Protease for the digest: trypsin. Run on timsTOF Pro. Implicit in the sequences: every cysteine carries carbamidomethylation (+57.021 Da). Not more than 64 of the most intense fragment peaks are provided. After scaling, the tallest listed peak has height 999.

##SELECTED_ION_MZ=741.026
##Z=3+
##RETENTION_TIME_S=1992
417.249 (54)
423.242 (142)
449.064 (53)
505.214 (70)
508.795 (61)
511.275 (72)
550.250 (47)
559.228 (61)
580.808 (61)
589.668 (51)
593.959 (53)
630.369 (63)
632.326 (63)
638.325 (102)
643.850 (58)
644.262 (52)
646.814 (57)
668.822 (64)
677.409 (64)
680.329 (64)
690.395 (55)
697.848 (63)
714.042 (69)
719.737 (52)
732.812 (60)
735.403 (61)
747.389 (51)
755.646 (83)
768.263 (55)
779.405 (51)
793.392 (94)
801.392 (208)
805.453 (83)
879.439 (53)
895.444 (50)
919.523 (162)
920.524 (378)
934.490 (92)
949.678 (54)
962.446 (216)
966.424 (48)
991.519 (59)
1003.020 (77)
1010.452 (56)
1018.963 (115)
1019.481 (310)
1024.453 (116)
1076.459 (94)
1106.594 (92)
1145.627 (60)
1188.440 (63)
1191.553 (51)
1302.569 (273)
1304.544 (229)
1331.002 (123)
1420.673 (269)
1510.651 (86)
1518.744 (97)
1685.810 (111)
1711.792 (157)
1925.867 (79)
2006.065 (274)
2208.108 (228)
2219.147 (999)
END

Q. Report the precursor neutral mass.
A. 2220.056 Da, i.e. (m/z − 1.00728) × 3.

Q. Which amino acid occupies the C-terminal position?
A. R = arginine.

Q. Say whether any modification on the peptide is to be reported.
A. No, nothing to report.

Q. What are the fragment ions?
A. y3 = 423.242, y5 = 638.325, y6 = 801.392, y8 = 1076.459, y15++ = 962.446, y16++ = 1018.963, b6 = 677.409, b8 = 919.523, b9++ = 508.795, b10 = 1145.627, b12 = 1420.673, b14 = 1711.792, y9-NH3 = 1188.440, y16-NH3++ = 1010.452

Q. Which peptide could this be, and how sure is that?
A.
  ALLELHLEPEDCYQSFTR, confident

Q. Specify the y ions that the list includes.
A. y3, y5, y6, y8, y15 and y16.

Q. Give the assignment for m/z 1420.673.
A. m/z 1420.673 corresponds to b12, i.e. the first 12 residues (ALLELHLEPEDC), charge 1+.

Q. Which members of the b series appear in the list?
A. b6, b8, b9, b10, b12 and b14.